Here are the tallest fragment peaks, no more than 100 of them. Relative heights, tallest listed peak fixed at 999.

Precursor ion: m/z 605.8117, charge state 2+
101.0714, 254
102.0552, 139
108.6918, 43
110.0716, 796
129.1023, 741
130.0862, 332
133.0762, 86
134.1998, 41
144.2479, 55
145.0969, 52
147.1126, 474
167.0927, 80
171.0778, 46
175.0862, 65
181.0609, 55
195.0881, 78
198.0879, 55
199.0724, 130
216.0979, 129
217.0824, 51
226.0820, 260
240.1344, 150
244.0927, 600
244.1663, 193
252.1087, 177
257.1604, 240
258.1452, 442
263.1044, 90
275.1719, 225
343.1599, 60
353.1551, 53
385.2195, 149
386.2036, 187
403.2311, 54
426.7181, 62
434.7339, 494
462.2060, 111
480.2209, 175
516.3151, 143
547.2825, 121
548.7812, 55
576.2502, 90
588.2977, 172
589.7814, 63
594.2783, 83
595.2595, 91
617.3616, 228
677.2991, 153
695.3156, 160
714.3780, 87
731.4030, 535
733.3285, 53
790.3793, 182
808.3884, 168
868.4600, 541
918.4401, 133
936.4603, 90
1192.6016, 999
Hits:
1. ENVHNTLQQK (secure, 99%)
Modified residues: none
Chemical formula: C50H83N17O18
Theoretical neutral mass: 1209.6102 Da
Share of listed intensity explained: 74%
Backbone bonds with an ion: 8 of 9
Source protein: Apolipoprotein Ea (apoea, Q503V2)
Protein positions: 234-243
Taxon: Danio rerio
Order not fixed by the main ion series: E1-N2
Fragment annotation: 110.07 H immonium, 129.10 y1-H2O, 244.09 b2, 868.46 y7, 731.40 y6, 434.73 y7^2, 147.11 y1, 258.15 y2-NH3, 130.09 y1-NH3, 226.08 b2-H2O, 101.07 Q immonium, 257.16 y2-H2O, 617.36 y5, 275.17 y2, 386.20 y3-NH3, 790.38 b7-H2O, 252.11 internal-HN, 480.22 b4, 808.39 b7, 695.32 b6, 677.30 b6-H2O, 385.22 y3-H2O, 516.32 y4, 102.06 a1, 918.44 b8-H2O, 216.10 a2, 462.21 b4-H2O, 576.25 b5-H2O, 936.46 b8, 714.38 y6-NH3, 343.16 b3, 403.23 y3, 353.16 internal-HNT

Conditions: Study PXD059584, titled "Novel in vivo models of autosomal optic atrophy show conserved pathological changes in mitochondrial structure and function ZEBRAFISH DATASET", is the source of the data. Organism(s): Danio rerio. Sample conditions: material: larval heads. Enzyme: trypsin. Measurements were performed with Q Exactive as the instrument. Charge deconvolution was applied to those fragments whose charge was readable.